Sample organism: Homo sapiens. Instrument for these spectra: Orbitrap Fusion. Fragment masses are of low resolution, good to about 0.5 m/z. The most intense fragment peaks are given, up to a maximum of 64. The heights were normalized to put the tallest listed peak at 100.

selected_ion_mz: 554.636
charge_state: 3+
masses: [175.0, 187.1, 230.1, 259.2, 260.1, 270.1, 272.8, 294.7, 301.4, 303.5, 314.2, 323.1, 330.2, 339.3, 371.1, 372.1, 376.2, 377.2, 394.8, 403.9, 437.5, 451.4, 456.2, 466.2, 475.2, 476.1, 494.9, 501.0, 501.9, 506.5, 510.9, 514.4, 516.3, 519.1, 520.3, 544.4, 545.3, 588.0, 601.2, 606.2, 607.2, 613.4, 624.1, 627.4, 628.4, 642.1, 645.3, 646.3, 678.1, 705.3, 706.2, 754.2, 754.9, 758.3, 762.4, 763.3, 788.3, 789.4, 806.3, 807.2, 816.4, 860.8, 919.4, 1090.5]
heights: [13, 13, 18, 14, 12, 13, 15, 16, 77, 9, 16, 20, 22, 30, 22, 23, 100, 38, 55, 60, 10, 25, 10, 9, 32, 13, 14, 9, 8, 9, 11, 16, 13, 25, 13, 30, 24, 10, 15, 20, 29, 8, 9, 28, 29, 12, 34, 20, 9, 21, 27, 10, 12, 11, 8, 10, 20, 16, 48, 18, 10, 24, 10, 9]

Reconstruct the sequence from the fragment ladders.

From precursor m/z 554.636 and charge 3+, the neutral mass comes to 1660.886 Da.

y series | from C-terminus | start H2O + H+ (19.018):
y1 376.2: +357.2 = K(+229.16)
y2 475.2: +99.0 = V
y(n) 642.1: +166.9 = an open gap
Delta mass, final y ion to intact peptide (MH+): 1019.8 = an open gap

b ladder (N-terminus first), start = proton (1.007):
b2 372.1: +371.1 = maybe A + A, after taking off the terminal +229.16
b3 519.1: +147.0 = maybe F, or M(+15.99)
b4 606.2: +87.1 = S
b5 705.3: +99.1 = V
b6 806.3: +101.0 = T
b7 919.4: +113.1 = L/I

The complement of y 642.1 lies 101.4 from b 919.4: T

Combined: <371.1><147.0>SVTLT<166.9>VK[+229.1629]. These steps give only the mass of each gap. Mass does not tell L from I, so L stands for either.

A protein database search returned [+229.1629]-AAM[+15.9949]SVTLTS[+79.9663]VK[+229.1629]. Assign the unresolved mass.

Gap 371.1 -> [+229.1629]-AA (371.237)
Gap 147.0 -> M[+15.9949] (147.035)
Gap 166.9 -> S[+79.9663] (166.998)
Its calculated mass is 1660.888 Da, and the precursor gives 1660.886.

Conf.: 95%
Matched peaks:
376.2: y_1
403.9: b_6^2+
394.8: b_6-H2O^2+
806.3: b_6
645.3: y_4-H3PO4
475.2: y_2
544.4: y_3-H3PO4
519.1: b_3
372.1: b_2
705.3: b_5
788.3: b_6-H2O
606.2: b_4
807.2: b_6 isotope
476.1: y_2 isotope
642.1: y_3
510.9: b_8^2+
919.4: b_7